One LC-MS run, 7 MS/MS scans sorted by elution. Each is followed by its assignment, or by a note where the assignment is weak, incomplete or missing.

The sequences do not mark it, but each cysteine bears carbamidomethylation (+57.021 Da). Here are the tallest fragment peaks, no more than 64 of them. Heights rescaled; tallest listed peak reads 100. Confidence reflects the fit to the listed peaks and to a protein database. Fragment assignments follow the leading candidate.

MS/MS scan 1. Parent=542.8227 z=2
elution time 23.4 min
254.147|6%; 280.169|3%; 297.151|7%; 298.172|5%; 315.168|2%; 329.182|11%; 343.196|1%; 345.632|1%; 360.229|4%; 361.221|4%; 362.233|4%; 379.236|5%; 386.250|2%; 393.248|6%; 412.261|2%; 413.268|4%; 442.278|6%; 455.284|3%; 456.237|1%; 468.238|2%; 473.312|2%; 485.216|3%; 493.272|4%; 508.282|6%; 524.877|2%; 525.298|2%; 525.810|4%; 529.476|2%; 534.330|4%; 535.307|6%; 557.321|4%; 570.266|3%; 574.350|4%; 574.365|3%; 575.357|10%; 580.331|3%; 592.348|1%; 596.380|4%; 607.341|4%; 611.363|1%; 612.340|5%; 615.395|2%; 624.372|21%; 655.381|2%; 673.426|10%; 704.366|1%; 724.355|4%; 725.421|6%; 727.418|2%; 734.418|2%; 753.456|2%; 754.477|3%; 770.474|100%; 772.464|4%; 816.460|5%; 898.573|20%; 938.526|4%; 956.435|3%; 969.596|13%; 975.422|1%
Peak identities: 360.229 y3 +NVK, 473.312 y4 +I, 574.350 y5 +T, 673.426 y6 +V, 770.474 y7 +P, 898.573 y8 +K, 969.596 y9 +A, 315.168 b3 +DAK, 612.340 b6 +PVT, 725.421 b7 +I, 938.526 b9 +NV, 343.196 y3-NH3, 557.321 y5-NH3, 753.456 y7-NH3, 297.151 b3-H2O, 493.272 b5-H2O, 329.182 TIN internal, 624.372 PVTINV internal
Best candidate: DAKPVTINVK
Probability: 99%
Calculated mass: 1083.6288 Da | Precursor mass error: +1.9 ppm | Taxon: Flavobacterium johnsoniae

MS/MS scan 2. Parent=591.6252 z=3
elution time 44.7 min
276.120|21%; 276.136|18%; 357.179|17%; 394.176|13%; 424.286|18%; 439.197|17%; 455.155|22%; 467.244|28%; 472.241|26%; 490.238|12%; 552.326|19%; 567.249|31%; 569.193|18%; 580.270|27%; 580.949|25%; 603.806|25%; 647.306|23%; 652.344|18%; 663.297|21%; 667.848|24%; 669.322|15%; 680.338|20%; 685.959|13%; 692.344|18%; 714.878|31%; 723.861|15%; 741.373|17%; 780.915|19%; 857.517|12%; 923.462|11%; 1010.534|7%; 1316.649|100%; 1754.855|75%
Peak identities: 603.806 y10++, 667.848 y11++ +Q, 741.373 y12++ +F, 439.197 b3 +QYF, 567.249 b4 +Q, 680.338 b5 +I, 1316.649 y11-H2O, 652.344 a5, 357.179 QID internal
Best candidate: QYFQIDQNNAEFKK
Probability: 90%
Calculated mass: 1771.8529 Da | Precursor mass error: +0.5 ppm | Taxon: Flavobacterium johnsoniae

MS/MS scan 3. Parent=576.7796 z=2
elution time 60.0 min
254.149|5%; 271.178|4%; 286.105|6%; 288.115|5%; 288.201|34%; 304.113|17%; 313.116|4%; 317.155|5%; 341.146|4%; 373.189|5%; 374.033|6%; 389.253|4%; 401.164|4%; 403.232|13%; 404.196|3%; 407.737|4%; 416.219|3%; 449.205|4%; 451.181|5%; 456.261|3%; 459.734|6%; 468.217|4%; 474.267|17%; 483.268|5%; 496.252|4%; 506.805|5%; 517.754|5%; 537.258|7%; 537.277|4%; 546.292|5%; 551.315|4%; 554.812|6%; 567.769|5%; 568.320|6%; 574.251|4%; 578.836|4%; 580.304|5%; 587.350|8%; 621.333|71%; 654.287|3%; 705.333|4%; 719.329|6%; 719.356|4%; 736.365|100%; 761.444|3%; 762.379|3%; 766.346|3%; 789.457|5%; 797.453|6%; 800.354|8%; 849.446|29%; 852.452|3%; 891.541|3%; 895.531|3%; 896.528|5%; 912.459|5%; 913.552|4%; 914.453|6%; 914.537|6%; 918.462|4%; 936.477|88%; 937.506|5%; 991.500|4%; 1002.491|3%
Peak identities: 288.201 y2 +LR, 403.232 y3 +D, 474.267 y4 +A, 621.333 y5 +F, 736.365 y6 +D, 849.446 y7 +L, 936.477 y8 +S, 304.113 b3 +SES, 271.178 y2-NH3, 456.261 y4-H2O, 719.329 y6-NH3, 416.219 y7-H2O++, 918.462 y8-H2O, 459.734 y8-H2O++, 286.105 b3-H2O, 567.769 prec-H2O++
Best candidate: SESLDFADLR
Probability: 99%
Calculated mass: 1151.5459 Da | Precursor mass error: -1.1 ppm

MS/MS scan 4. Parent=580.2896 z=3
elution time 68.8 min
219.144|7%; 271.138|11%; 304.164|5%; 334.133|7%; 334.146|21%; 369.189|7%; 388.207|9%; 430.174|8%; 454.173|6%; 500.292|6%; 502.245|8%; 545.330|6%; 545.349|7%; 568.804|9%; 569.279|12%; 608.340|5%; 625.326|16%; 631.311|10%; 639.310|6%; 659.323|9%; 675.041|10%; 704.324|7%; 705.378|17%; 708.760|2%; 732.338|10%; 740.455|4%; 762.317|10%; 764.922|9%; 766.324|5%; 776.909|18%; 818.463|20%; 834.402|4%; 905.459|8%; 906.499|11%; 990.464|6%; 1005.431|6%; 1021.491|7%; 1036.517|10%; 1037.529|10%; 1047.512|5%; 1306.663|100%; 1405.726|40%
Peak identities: 545.349 y4, 705.378 y5 +C, 818.463 y6 +L, 1036.517 y8 +MS, 625.326 y10++ +NV, 1306.663 y11 +G, 1405.726 y12 +V, 776.909 y13++ +F, 834.402 y14++ +D, 334.146 b3 +ADF, 1037.529 y8 M+1
Best candidate: ADFVGNVMSLCIEKR
Probability: 99%
Calculated mass: 1737.8542 Da | Precursor mass error: -4.2 ppm | Taxon: Flavobacterium johnsoniae

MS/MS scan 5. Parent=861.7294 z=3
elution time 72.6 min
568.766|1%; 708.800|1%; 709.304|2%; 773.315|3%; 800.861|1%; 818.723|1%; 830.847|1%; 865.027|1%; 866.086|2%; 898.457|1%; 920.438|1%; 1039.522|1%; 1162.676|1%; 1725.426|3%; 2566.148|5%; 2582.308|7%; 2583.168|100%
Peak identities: 708.800 b12++, 773.315 b13++ +E, 2583.168 prec, 709.304 b12++ M+1
Best candidate: MMSGHTTYHEQLENELAAFVM(+15.99)K
Probability: 55%

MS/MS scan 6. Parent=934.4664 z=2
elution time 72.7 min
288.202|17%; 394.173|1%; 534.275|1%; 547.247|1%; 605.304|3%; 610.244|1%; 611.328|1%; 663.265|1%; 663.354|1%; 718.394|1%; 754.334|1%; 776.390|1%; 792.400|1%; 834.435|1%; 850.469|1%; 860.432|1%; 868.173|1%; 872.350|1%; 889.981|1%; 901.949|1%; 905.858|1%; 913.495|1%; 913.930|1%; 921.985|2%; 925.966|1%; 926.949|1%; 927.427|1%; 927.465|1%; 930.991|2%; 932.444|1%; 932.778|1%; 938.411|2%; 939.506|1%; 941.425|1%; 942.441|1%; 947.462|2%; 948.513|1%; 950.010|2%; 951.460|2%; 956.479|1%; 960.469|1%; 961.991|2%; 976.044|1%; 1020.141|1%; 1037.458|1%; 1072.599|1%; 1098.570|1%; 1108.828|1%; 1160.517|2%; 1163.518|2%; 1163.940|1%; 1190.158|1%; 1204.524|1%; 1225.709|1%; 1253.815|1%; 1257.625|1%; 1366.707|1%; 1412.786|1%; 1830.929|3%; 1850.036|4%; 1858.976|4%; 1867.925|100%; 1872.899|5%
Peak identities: 288.202 y2 +LR, 534.275 y4 +MD, 605.304 y5 +A, 718.394 y6 +I, 1037.458 b9, 754.334 b7-NH3, 925.966 prec-NH3++, 1867.925 prec
Best candidate: IEADDNLHEIIAMDLR
Probability: 90%
Calculated mass: 1866.9146 Da | Precursor mass error: +2.0 ppm | Taxon: Flavobacterium johnsoniae

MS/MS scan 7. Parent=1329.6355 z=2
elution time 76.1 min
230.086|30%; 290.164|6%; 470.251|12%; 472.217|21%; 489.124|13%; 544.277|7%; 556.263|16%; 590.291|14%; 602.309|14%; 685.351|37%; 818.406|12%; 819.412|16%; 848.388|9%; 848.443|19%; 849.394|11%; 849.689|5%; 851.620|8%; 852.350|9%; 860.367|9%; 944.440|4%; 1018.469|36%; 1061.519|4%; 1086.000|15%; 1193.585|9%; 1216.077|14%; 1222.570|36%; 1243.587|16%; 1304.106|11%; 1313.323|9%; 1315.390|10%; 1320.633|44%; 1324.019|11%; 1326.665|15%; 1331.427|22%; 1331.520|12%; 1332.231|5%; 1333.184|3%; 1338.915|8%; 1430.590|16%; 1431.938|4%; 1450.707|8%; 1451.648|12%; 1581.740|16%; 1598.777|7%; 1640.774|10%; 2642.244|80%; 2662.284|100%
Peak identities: 848.388 y9, 1222.570 y13, 1216.077 y24++, 590.291 b5, 818.406 b7 +ID, 1061.519 b10 +GSV, 1640.774 b15, 472.217 b4-NH3, 944.440 b9-H2O, 1320.633 prec-H2O++
Best candidate: LNNFTIDGSVFNNGFGLGSESQAGGR
Probability: 90%
Calculated mass: 2657.2470 Da | Precursor mass error: +3.6 ppm | Taxon: Flavobacterium johnsoniae

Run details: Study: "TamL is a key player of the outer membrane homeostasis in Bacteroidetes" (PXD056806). Organism(s): Flavobacterium johnsoniae. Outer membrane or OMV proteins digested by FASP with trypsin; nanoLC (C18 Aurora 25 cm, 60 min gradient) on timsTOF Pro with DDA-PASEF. Sample conditions: medium: CYE medium. Digestion was done with trypsin. Acquisition was done on timsTOF Pro.